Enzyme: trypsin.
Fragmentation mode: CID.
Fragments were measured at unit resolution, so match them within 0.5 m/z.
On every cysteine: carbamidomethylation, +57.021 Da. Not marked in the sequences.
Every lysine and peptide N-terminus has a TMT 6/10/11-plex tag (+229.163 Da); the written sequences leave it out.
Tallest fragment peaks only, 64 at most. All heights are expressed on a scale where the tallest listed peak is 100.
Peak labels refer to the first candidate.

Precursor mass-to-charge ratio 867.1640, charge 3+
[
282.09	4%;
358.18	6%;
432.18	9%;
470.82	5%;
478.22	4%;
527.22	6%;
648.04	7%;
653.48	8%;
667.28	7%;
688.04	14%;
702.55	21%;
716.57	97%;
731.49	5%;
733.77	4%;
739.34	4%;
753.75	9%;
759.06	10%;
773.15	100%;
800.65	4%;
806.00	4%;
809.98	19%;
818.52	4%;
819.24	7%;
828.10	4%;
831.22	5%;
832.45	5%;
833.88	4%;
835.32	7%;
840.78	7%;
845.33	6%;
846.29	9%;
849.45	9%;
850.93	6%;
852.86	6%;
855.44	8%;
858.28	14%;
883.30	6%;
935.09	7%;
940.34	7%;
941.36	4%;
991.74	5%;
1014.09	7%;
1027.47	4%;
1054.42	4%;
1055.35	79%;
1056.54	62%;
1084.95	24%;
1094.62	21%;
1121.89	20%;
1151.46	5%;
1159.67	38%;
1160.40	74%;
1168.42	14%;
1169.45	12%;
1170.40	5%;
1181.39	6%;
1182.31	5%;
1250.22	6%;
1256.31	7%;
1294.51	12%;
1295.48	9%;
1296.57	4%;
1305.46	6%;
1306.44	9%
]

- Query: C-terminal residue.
  Arginine (R).

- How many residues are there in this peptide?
  A total of 22 residues.

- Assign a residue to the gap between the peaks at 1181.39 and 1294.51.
  The gap comes to 113.12. The residue that fits is leucine or isoleucine (L/I), residue mass 113.08.

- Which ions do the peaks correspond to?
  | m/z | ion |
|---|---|
| 432.18 | y4 |
| 1055.35 | y10 |
| 1168.42 | y11 +L |
| 1305.46 | y12 +H |
| 1121.89 | y21 2+ |
| 358.18 | b1 +Q |
| 667.28 | b4 +PVL |
| 883.30 | b6 +SE |
| 1181.39 | b9 +GLQ |
| 1294.51 | b10 +L |
| 716.57 | b11 2+ +H |
| 773.15 | b12 2+ +L |
| 935.09 | b15 2+ +PQV |
| 1084.95 | b18 2+ +LAD |
| 1160.40 | b20-H2O 2+ |
| 1056.54 | y10 iso1 |
| 1182.31 | b9 iso1 |
| 1295.48 | b10 iso1 |

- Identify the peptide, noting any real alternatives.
  QPVLSEGLQLHLPQVLADAVSR, 99%

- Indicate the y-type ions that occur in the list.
  y4, y10, y11, y12 and y21.

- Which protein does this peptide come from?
  Double-stranded RNA-specific editase 1 (Adarb1, Q91ZS8), residues 308 to 329.